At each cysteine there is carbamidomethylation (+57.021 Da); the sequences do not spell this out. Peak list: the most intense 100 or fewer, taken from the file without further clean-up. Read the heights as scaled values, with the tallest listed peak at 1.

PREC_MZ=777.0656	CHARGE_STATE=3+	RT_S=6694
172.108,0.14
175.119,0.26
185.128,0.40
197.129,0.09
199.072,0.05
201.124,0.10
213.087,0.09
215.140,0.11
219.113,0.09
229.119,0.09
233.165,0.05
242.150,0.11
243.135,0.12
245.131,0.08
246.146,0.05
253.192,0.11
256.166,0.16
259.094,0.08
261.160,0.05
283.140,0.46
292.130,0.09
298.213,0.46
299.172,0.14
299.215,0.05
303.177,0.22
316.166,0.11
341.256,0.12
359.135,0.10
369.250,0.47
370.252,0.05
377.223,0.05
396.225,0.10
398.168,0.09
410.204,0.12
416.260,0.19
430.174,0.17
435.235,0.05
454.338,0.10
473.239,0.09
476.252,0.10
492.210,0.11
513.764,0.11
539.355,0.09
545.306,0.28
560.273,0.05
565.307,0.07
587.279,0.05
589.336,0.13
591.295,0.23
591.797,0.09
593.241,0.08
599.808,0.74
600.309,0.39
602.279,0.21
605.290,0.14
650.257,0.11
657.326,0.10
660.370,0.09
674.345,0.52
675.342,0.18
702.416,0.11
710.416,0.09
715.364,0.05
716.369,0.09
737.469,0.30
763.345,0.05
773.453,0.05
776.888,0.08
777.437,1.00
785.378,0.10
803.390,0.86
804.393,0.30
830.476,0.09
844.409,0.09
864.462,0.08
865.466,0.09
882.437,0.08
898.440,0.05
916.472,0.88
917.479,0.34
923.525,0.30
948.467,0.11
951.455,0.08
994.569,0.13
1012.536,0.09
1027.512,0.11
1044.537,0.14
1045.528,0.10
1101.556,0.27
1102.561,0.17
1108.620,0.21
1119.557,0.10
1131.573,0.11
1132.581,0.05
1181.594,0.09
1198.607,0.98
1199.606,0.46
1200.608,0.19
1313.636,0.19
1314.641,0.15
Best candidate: ALLALGYAGWDPGQLEEEIQR
Match confidence: 0.99
Could also be: none
Modifications: none | Chemical formula: C105H161N27O33 | Matched intensity: 68% | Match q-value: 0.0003 | Measured neutral mass: 2328.175 Da
Peak identities: y1 175.119, b2 185.128, DP internal 213.087, LE-CO internal 215.140, QL internal 242.150, LE internal 243.135, EE internal 259.094, PGQ internal 283.140, GYA internal 292.130, b3 298.213, GQL internal 299.172, b3 iso1 299.215, y2 303.177, a4 341.256, GWD internal 359.135, b4 369.250, b4 iso1 370.252, PGQL internal 396.225, DPGQ internal 398.168, y3 416.260, AGWD internal 430.174, y8-H2O++ 513.764, b6 539.355, y4 545.306, y10-NH3++ 591.295, y10-NH3++ iso1 591.797, y10++ 599.808, y10++ iso1 600.309, y11++ 657.326, y5 674.345, y5 iso1 675.342, b7 702.416, b8 773.453, y6-H2O 785.378, y6 803.390, y6 iso1 804.393, b9 830.476, y7 916.472, y7 iso1 917.479, y8-NH3 1027.512, y8 1044.537, y9 1101.556, y9 iso1 1102.561, b11 1131.573, b11 iso1 1132.581, y10-NH3 1181.594, y10 1198.607, y10 iso1 1199.606, y10 iso2 1200.608, y11 1313.636, y11 iso1 1314.641

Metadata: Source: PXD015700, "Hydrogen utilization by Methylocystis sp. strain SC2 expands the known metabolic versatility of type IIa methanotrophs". The sample material stems from Methylocystis hydrogenophila. The study tests whether the type IIa methanotroph Methylocystis sp. strain SC2 can use hydrogen together with methane to raise biomass and protein yield. Cultures were grown at different CH4/O2 ratios with or without added H2, and their proteomes were compared by label-free proteomics. Recorded for this sample: strain: SC2; material: cells. Proteins were proteolysed with trypsin. Acquisition instrument: Q Exactive.